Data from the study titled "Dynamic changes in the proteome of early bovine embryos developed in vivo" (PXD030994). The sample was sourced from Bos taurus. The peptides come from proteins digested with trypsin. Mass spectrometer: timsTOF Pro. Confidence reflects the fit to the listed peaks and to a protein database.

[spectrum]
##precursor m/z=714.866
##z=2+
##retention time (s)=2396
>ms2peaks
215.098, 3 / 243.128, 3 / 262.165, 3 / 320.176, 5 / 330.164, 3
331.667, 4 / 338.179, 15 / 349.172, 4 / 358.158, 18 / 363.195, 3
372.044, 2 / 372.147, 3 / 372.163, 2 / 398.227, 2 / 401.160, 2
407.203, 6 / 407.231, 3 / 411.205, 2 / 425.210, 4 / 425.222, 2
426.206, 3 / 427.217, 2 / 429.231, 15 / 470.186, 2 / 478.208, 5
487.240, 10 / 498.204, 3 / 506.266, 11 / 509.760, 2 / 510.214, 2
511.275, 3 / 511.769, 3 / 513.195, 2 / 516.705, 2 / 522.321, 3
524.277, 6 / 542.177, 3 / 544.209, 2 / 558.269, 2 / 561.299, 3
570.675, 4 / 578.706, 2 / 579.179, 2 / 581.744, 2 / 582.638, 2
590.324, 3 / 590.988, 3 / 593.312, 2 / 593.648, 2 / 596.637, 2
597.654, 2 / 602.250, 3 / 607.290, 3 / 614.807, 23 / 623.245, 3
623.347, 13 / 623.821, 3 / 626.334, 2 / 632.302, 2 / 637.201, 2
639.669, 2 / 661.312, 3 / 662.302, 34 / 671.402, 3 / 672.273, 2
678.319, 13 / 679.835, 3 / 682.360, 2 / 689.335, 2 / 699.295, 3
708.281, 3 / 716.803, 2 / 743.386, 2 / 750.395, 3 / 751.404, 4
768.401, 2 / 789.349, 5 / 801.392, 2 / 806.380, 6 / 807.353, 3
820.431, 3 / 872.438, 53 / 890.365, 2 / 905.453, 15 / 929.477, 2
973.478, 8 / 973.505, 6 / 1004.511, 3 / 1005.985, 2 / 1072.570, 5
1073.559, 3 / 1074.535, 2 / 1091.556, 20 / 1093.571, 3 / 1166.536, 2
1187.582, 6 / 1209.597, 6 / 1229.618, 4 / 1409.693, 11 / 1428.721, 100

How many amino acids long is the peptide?
Residue count: 13.

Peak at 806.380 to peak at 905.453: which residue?
With a residue mass of 99.068, valine (V) matches the gap of 99.073.

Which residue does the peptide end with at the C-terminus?
Lysine, symbol K.

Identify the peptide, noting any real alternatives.
SLHSVVQSLESDK
Confidence: almost certain, 99%

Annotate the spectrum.
y(3) 349.172, y(4) 478.208, y(6) 678.319, y(7) 806.380, y(8) 905.453, y(9) 1004.511, y(10) 1091.556, y(11)++ 614.807, b(3) 338.179, b(4) 425.210, b(5) 524.277, b(6) 623.347, b(7) 751.404, y(7)-NH3 789.349, y(10)-H2O 1073.559, y(10)-NH3 1074.535, b(3)-H2O 320.176, b(4)-H2O 407.203, b(5)-H2O 506.266, b(8)-H2O 820.431, b(8)-NH3++ 411.205, parent 1428.721, int SLE 330.164

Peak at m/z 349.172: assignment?
Identity of m/z 349.172: y(3) - the last 3 residues (SDK), charge 1+.